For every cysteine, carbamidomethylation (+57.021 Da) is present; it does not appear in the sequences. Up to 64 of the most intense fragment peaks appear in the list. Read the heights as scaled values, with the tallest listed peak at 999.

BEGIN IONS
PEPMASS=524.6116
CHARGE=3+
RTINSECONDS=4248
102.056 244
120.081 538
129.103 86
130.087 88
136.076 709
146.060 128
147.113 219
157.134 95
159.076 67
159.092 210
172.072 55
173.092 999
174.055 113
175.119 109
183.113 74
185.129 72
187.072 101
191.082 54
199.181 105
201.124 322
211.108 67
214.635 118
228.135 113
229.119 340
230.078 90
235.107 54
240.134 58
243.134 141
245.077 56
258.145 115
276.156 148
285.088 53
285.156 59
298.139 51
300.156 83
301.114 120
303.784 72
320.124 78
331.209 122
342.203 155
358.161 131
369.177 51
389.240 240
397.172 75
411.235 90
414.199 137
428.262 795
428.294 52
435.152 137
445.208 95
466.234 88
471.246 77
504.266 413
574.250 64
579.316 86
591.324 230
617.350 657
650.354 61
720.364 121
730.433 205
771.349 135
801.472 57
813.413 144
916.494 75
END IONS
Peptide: LNGELEDALIDLEK (confidence 99%)
Precursor error: +2.5 ppm
Explained intensity: 35%
Backbone bonds with an ion: 11 of 13
Residues the ladder does not order: L1-N2, L5-E6
What each peak is: 147.113 = y1, 276.156 = y2, 389.240 = y3, 504.266 = y4, 617.350 = y5, 730.433 = y6, 801.472 = y7, 916.494 = y8, 228.135 = b2, 285.156 = b3, 414.199 = b4, 771.349 = b7, 129.103 = y1-H2O, 130.087 = y1-NH3, 258.145 = y2-H2O, 211.108 = b2-NH3, 397.172 = b4-NH3, 300.156 = internal GEL, 301.114 = internal NGE, 342.203 = internal LID, 358.161 = internal LED, 471.246 = internal IDLE, 102.056 = imm E

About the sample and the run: The sample was sourced from Actinia fragacea. Sample details: extract: SDT buffer protein extract, trypsin digest. Digestion protease: trypsin. Which instrument and fragmentation? Q Exactive HF and HCD.